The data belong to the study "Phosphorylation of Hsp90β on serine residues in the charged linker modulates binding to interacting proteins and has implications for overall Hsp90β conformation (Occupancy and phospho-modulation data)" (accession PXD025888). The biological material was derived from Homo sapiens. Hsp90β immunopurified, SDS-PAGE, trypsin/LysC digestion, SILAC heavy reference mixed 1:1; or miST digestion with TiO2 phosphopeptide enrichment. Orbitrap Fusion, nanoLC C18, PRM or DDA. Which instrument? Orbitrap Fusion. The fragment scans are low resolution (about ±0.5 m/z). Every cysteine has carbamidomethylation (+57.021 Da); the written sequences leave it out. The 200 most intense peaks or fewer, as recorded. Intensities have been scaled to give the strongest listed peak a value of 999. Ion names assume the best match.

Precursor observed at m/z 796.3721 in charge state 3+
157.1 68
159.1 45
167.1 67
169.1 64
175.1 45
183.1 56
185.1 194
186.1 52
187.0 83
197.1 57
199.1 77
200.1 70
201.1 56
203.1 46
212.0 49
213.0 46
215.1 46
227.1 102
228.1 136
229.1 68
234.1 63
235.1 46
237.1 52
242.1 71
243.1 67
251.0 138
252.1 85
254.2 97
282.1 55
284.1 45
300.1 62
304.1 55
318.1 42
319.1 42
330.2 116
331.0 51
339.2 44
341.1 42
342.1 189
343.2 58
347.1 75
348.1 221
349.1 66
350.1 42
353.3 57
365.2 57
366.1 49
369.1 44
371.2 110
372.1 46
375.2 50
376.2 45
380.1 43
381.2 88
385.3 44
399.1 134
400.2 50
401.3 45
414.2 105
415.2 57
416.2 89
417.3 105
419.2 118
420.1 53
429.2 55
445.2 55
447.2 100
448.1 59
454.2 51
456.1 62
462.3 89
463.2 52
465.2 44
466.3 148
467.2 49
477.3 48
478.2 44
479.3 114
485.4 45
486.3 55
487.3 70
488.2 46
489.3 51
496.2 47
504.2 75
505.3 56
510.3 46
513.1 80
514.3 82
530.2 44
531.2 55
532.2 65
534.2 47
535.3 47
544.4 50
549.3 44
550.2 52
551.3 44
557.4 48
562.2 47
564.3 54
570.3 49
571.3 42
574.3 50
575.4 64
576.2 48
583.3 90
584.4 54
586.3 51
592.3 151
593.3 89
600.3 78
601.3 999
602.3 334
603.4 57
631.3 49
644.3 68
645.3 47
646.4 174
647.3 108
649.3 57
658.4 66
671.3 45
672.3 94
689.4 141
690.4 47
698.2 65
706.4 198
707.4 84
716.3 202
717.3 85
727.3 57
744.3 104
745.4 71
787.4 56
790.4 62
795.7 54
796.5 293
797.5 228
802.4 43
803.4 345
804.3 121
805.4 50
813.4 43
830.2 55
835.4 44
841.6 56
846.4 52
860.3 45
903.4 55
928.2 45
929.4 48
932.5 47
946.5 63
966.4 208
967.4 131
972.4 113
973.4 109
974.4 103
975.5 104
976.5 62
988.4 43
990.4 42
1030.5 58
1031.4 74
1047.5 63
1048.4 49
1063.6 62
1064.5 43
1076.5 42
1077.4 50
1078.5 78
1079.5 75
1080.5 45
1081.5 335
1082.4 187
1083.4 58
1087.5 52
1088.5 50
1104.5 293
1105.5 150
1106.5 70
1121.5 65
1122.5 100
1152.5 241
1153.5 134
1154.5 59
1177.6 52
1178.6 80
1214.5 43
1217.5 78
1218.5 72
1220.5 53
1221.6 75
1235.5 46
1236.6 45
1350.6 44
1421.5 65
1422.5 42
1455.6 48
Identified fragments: 254.2 y2, 417.3 y3, 504.2 y4, 601.3 y5, 716.3 y6, 966.4 y8, 1081.5 y9, 1152.5 y10, 1455.6 y13, 365.2 b3, 479.3 b4, 592.3 b5, 706.4 b6, 932.5 b8, 1047.5 b9, 1104.5 b10, 1235.5 b11, 1421.5 b13, 399.1 y3-H2O, 583.3 y5-H2O, 348.1 b3-NH3, 462.3 b4-NH3, 689.4 b6-NH3, 803.4 y7 or b7, 602.3 y5+i, 690.4 b6-NH3+i, 707.4 b6+i, 717.3 y6+i, 967.4 y8+i, 1048.4 b9+i, 1082.4 y9+i, 1105.5 b10+i, 1153.5 y10+i, 1422.5 b13+i
Candidate: DK(+8)LNINPEDGMADYSDPSYVK(+8)
Posterior probability: 99%
PTMs: a heavy SILAC label on K2 and a heavy SILAC label on K21; Molecular formula: C90[13C]12H155N21[15N]4O38S; Theoretical neutral mass: 2386.0970 Da; Cleavages seen: 15 of 20; Protein match: Cell division cycle 5-like protein (CDC5L, Q99459); Protein's organism: Homo sapiens; Neutral mass: 2386.094 Da; Order taken from the database: D1-L3, P7-E8, Y14-S15, V20-K21